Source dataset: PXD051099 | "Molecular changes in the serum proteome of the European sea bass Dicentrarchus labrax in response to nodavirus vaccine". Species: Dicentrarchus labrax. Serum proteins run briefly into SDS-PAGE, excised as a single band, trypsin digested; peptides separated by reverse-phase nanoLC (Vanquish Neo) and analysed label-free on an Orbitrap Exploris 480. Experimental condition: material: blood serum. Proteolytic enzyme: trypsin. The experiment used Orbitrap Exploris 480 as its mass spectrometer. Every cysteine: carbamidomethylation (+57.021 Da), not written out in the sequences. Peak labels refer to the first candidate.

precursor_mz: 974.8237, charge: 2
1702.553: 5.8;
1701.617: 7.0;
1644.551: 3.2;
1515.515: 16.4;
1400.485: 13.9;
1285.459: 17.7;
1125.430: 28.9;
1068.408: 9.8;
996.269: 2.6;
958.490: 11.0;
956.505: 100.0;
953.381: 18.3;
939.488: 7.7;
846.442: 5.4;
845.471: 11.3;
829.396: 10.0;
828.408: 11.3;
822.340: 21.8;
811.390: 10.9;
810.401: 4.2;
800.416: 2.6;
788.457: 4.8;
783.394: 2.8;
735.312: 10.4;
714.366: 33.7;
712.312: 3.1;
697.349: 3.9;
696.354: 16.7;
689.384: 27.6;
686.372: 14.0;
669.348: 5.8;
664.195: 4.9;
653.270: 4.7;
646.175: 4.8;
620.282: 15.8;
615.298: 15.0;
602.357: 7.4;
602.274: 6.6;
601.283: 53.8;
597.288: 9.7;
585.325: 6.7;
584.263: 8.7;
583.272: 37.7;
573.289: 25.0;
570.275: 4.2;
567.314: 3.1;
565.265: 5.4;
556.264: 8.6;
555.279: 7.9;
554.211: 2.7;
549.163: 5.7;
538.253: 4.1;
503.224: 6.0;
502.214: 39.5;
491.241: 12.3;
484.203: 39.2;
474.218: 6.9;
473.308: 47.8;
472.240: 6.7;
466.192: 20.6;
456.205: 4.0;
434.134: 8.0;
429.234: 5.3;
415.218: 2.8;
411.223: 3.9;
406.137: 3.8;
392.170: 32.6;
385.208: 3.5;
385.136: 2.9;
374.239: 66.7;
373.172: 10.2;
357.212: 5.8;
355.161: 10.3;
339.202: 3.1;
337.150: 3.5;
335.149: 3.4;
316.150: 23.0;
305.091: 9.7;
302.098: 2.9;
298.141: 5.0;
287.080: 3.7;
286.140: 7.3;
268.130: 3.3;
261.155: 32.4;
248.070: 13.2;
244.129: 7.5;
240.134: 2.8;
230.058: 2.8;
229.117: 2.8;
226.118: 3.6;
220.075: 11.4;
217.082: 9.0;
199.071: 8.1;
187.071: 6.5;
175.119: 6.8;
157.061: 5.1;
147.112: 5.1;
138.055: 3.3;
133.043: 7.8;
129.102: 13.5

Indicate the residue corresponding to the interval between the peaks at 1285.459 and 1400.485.
It works out to 115.026, which fits aspartate (D) (residue mass 115.027).

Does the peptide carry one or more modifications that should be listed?
None to report.

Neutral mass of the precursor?
With 1.00728 as the proton mass, (m/z − 1.00728) × 2 = 1947.633 Da.

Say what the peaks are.
y1 +R = 175.119; y2 +C = 335.149; y3 +G = 392.170; y4 +V = 491.241; y5 +E = 620.282; y6 +D = 735.312; y7 +S = 822.340; y8 +M = 953.381; y9 +D = 1068.408; y10 +G = 1125.430; y11 +C = 1285.459; y12 +D = 1400.485; y13 +D = 1515.515; y14 +E = 1644.551; b2 +CS = 248.070; b3 +G = 305.091; b4 +E = 434.134; b5 +D = 549.163; b9 = 996.269; y5-H2O = 602.274; y10-H2O 2+ = 554.211; b2-H2O = 230.058; b3-H2O = 287.080; b6-H2O = 646.175; a1 = 133.043; a2 = 220.075; a4 = 406.137; internal EVG-H2O = 268.130; internal EVG = 286.140; internal GED = 302.098

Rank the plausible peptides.
* CSGEDDCGDMSDEVGCR (prob. 99%)

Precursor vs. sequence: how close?
The m/z should be 974.8242 in theory, so the error is -0.6 ppm.